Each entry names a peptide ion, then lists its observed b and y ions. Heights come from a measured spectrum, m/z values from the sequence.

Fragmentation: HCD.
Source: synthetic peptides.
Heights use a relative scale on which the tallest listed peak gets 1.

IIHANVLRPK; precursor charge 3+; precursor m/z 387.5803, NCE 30
147.11  0.030 "y1+" / 244.17  0.100 "y2+" / 363.73  0.030 "y6++" / 364.23  0.040 "b3+" / 399.25  0.050 "y7++" / 400.27  0.190 "y3+" / 435.27  0.040 "b4+" / 467.78  1.000 "y8++" / 513.35  0.320 "y4+" / 524.32  0.170 "y9++" /
549.31  0.100 "b5+" / 612.42  0.080 "y5+" / 648.38  0.030 "b6+" / 726.46  0.380 "y6+" / 797.50  0.440 "y7+"

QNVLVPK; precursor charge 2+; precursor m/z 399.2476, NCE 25
147.11  0.312 "y1+" / 243.11  0.062 "b2+" / 244.17  1.000 "y2+" / 342.18  0.062 "b3+" / 343.23  0.271 "y3+" / 455.26  0.042 "b4+" / 456.32  0.125 "y4+" / 555.39  0.104 "y5+" / 651.38  0.062 "b6+"

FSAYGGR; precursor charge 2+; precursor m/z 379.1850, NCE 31
175.12  0.160 "y1+" / 226.62  0.020 "y4++" / 232.14  0.030 "y2+" / 235.11  0.190 "b2+" / 289.16  0.350 "y3+" / 452.23  0.520 "y4+" / 523.26  0.950 "y5+" / 610.29  1.000 "y6+"

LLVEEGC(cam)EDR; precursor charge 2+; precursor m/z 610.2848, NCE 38
175.12  0.410 "y1+" / 227.18  0.850 "b2+" / 290.15  0.210 "y2+" / 326.24  0.050 "b3+" / 419.19  0.070 "y3+" / 579.22  0.060 "y4+" / 636.24  0.630 "y5+" / 765.28  0.620 "y6+" / 894.33  0.860 "y7+" / 993.39  1.000 "y8+" /
1106.48  0.120 "y9+"